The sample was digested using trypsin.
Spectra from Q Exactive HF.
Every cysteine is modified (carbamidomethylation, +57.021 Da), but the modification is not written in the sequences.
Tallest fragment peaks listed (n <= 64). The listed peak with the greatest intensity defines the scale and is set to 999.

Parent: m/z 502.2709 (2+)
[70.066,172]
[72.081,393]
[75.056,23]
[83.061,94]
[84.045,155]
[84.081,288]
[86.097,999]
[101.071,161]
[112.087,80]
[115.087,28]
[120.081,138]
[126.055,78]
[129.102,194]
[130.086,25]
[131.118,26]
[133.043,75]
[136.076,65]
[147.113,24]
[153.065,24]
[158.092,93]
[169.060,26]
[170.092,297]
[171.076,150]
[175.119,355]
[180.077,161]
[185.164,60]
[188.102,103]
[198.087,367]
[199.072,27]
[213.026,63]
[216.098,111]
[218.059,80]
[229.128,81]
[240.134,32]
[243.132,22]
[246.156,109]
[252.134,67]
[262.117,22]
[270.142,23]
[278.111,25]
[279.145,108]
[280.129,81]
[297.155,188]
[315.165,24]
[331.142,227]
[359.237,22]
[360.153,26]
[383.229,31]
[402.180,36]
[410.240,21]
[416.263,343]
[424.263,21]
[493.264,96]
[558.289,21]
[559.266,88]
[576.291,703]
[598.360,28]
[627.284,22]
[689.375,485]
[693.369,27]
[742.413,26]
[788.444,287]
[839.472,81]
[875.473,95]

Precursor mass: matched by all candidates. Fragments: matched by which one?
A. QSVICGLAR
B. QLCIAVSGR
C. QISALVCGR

A = QSVICGLAR.

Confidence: confident, 99%
Identified fragments:
L/I immonium: 86.097
y5: 576.291
y6: 689.375
V immonium: 72.081
b2-H2O: 198.087
y1: 175.119
y4: 416.263
y7: 788.444
int ICG: 331.142
b3-H2O: 297.155
a1: 101.071
Q-NH3 immonium: 84.045
b2: 216.098
y2: 246.156
a2: 188.102
precursor-H2O(2+): 493.264
y8: 875.473
y1-NH3: 158.092
y5-NH3: 559.266
y2-NH3: 229.128
int CG: 218.059
R-NH3 immonium: 112.087
C(cam) immonium: 133.043
int CGLA: 402.180
b2-NH3: 199.072
b3: 315.165
y3: 359.237
b6-H2O: 627.284
b4-H2O: 410.240